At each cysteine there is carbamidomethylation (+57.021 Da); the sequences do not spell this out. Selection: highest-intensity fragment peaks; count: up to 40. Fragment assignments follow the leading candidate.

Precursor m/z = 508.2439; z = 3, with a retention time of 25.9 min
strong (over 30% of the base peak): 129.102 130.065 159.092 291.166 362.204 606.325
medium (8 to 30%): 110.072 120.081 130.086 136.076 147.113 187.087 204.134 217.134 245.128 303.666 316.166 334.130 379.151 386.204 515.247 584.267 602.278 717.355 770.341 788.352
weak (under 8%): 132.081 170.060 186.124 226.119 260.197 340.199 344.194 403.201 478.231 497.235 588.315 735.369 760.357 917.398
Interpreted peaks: 147.11 y1 | 204.13 y2 | 291.17 y3 | 362.20 y4 | 606.33 y6 | 303.67 y6^2 | 735.37 y7 | 386.20 b4 | 515.25 b5 | 602.28 b6 | 788.35 b7 | 917.40 b8 | 129.10 y1-H2O | 130.09 y1-NH3 | 186.12 y2-H2O | 344.19 y4-H2O | 588.32 y6-H2O | 717.36 y7-H2O | 497.24 b5-H2O | 584.27 b6-H2O | 770.34 b7-H2O | 217.13 int(PF-CO) | 245.13 int(PF) | 316.17 int(PFA) | 120.08 F immonium | 159.09 W immonium
Shortlist:
1) KAADESWEPFASGK	99%
Modified residues: none
Molecular formula: C68H99N17O23
Precursor error: -0.1 ppm
Intensity explained: 77%
Bond coverage: 9 of 13
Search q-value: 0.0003
Precursor neutral mass: 1521.710 Da
Stretches of unproven order: K1-D4, P9-F10

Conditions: Sample: Ursus arctos arctos. Digest: trypsin. Which instrument and fragmentation? Q Exactive HF and HCD.